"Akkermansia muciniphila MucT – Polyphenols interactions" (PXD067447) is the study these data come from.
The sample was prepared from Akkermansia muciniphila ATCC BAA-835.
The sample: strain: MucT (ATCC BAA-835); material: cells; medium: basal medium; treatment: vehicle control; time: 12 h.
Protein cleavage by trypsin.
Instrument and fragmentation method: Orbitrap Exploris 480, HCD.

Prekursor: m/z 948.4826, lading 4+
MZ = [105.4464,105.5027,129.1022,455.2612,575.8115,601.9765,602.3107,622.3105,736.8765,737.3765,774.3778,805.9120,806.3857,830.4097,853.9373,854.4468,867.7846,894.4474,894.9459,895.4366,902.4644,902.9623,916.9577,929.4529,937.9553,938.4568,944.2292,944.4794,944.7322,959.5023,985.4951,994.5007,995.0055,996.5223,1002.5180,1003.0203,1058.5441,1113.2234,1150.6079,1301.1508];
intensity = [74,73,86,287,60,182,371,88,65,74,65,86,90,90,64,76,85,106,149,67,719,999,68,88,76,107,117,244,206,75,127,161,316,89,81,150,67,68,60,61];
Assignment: KFDKDGDGKLSPEELQSIPPHHGQPGPHHAVPGGPK
Chance of being right: 0.90
Modifications: none | Explained intensity: 83% | Bond coverage: 9 of 35 | Taxon: Akkermansia muciniphila | Precursor neutral mass: 3789.901 Da
Peaks accounted for:
ion	m/z
y1-H2O	129.10
y5	455.26
y12++	575.81
y18+++	601.98
y18+++ iso1	602.31
y15++	736.88
y15++ iso1	737.38
b15++	830.41
y17++	853.94
b16++	894.45
b16++ iso1	894.95
y18++	902.46
y18++ iso1	902.96
b17-NH3++	929.45
b17++	937.96
b17++ iso1	938.46
parent-NH3++++	944.23
parent-NH3++++ iso1	944.48
parent-NH3++++ iso2	944.73
b18-H2O++	985.50
b18++	994.50
b18++ iso1	995.01
y10	996.52
y20++	1002.52
y20++ iso1	1003.02
y12	1150.61